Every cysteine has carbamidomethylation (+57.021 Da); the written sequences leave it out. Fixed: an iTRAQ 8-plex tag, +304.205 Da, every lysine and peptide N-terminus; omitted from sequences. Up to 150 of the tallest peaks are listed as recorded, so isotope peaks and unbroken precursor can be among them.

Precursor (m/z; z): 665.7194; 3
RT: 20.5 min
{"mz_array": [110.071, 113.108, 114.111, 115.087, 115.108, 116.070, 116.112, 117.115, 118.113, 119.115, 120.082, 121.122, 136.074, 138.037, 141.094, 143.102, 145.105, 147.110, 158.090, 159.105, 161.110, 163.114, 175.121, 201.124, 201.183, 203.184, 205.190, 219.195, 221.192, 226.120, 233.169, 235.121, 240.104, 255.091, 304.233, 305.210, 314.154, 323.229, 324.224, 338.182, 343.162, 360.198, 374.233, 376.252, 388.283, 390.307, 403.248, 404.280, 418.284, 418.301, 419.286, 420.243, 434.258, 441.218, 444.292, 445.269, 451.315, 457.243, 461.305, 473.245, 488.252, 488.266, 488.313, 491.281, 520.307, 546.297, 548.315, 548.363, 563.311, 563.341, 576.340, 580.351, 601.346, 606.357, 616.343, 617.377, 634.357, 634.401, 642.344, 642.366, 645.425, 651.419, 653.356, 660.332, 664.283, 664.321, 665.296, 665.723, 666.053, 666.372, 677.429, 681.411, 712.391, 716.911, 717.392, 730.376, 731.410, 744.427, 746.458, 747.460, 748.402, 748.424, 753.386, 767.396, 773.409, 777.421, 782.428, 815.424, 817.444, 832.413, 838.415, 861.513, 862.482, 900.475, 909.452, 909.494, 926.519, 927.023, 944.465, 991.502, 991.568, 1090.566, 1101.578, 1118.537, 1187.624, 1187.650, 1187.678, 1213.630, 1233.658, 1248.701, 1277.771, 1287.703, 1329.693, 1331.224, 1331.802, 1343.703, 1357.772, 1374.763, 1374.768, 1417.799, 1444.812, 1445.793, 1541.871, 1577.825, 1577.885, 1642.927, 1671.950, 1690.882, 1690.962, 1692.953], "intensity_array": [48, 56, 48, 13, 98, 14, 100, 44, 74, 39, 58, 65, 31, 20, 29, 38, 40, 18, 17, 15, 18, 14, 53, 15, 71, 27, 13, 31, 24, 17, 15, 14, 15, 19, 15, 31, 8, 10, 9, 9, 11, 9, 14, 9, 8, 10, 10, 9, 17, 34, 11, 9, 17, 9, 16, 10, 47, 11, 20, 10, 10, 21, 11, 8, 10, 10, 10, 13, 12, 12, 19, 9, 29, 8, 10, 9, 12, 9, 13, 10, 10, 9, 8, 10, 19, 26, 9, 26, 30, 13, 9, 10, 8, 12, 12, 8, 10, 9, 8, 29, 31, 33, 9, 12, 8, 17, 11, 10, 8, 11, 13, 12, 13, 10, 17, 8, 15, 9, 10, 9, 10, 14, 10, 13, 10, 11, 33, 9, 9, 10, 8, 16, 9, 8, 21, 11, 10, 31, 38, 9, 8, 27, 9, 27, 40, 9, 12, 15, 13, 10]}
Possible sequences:
- LPHRPVEDLAFAVAR (very high)
Formula: C84[13C]7H147N26[15N]O23
Error: -0.2 ppm
Explained intensity: 33%
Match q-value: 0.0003
From protein: Beta-galactosidase (Ahy_B03g068786, A0A445AAT1)
Residues: 373-387
Measured neutral mass: 1994.136 Da
Stretches of unproven order: P2-R4, P5-E7, F11-A14
Fragment ions: 110.071 immonium H | 113.108 reporter | 114.111 reporter | 115.108 reporter | 116.112 reporter | 117.115 reporter | 118.113 reporter | 119.115 reporter | 121.122 reporter | 158.090 y1-NH3 | 175.121 y1 | 374.233 y7^2+ | 390.307 a1 | 418.301 b1 | 546.297 y5-NH3 | 563.341 y5 | 616.343 b8-NH3^2+ | 634.357 y6 | 634.401 b3-H2O | 665.723 parent^3+ | 666.053 parent^3+ isotope | 681.411 b9^2+ | 716.911 b10^2+ | 747.460 y7 | 817.444 b12-NH3^2+ | 862.482 y8 | 1187.650 y11 | 1248.701 b8 | 1577.825 y14

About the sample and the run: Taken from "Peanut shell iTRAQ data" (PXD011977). organism=Arachis hypogaea. Conditions of this sample: run type: fraction series; material: shell; extract: high-pH reversed-phase peptide fraction; itraq channels: mixed treatment conditions. Protein cleavage by trypsin. MS instrument: TripleTOF 5600.